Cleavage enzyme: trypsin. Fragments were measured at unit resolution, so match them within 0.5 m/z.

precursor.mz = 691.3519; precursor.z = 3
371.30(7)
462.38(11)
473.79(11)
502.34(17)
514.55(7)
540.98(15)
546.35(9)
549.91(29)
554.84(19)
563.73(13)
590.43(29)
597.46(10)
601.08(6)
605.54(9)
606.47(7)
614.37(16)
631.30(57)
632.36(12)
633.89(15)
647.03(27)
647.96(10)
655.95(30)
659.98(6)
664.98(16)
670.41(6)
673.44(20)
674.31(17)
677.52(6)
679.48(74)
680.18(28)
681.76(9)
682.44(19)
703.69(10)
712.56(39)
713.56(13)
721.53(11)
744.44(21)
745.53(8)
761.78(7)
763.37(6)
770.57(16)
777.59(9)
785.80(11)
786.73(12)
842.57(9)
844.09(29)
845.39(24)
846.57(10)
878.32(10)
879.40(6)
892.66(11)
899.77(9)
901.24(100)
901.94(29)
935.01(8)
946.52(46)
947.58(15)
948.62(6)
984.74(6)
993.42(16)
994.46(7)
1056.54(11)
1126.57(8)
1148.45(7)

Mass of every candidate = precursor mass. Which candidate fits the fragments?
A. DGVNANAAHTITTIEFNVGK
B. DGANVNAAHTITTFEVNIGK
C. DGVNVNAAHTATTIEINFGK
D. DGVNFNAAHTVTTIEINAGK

D, namely DGVNFNAAHTVTTIEINAGK.

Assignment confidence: 99%
Peak assignments: y17 2+ = 901.24, y6 = 631.30, y9 = 946.52, b14-H2O 2+ = 712.56, b13-H2O 2+ = 655.95, y16 2+ = 844.09, y8 = 845.39, y7 = 744.44, b11-H2O 2+ = 554.84, y5 = 502.34, y15 2+ = 770.57, b13 2+ = 664.98, b12 2+ or y6-NH3 = 614.37, y9 isotope = 947.58, b11 2+ = 563.73, y6 isotope = 632.36, b15 2+ = 785.80, y9 2+ = 473.79, b14 2+ = 721.53, y8 isotope = 846.57, b17 2+ = 899.77, b16 2+ = 842.57, b11 = 1126.57, y7 isotope = 745.53, b18 2+ = 935.01, y17 3+ = 601.08